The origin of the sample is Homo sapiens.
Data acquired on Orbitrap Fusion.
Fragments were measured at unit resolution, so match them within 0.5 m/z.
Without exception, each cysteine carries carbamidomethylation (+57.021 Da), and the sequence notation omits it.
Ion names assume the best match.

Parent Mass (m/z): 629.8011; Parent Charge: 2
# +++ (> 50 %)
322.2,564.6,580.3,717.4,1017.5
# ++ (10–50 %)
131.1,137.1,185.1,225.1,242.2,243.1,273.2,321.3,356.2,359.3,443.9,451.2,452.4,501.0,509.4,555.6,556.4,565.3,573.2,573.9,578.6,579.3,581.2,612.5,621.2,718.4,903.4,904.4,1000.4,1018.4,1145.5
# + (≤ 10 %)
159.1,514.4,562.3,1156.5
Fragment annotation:
- 185.1: y1
- 322.2: y2
- 451.2: y3
- 580.3: y4
- 717.4: y5
- 359.3: y5^2
- 903.4: y6
- 1017.5: y7
- 509.4: y7^2
- 1145.5: y8
- 573.2: y8^2
- 242.2: b2
- 356.2: b3
- 562.3: y4-H2O
- 1000.4: y7-NH3
- 225.1: b2-NH3
- 159.1: imm W
- 581.2: y4 isotope
- 718.4: y5 isotope
- 904.4: y6 isotope
- 1018.4: y7 isotope
Putative peptide: IQNWHEEHR(+10) (very high)
Chemical formula: C48[13C]6H77N15[15N]4O16 | Calculated monoisotopic mass: 1257.5878 Da | Mass error: -0.2 ppm | Share of listed intensity explained: 65% | Organism: Homo sapiens | Observed mass: 1257.588 Da | Order not shown by the fragments: none